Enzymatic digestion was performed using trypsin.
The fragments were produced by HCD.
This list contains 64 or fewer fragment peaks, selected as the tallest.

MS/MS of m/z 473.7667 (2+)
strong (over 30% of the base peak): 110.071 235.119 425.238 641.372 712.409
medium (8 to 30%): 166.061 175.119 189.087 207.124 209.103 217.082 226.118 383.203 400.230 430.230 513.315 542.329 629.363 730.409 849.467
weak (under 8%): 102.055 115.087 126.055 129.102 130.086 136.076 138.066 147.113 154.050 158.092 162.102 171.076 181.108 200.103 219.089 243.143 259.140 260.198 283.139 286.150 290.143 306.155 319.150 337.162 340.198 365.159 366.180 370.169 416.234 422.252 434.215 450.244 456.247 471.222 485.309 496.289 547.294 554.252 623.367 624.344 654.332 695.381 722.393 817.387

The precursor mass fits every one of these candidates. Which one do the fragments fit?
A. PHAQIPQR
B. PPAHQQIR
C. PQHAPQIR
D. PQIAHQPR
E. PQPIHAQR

A. Count the b and y ions that match: 11 for A, 3 for B, 6 for C, 6 for D and 4 for E.

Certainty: 90%
Fragment ions: 175.119 (y1) | 400.230 (y3) | 513.315 (y4) | 641.372 (y5) | 712.409 (y6) | 849.467 (y7) | 425.238 (y7²⁺) | 235.119 (b2) | 306.155 (b3) | 434.215 (b4) | 547.294 (b5) | 158.092 (y1-NH3) | 286.150 (y2-NH3) | 383.203 (y3-NH3) | 496.289 (y4-NH3) | 624.344 (y5-NH3) | 695.381 (y6-NH3) | 207.124 (a2) | 181.108 (HA-CO internal) | 200.103 (AQ internal) | 209.103 (HA internal) | 226.118 (PQ internal) | 337.162 (HAQ internal) | 450.244 (HAQI internal) | 110.071 (imm. H)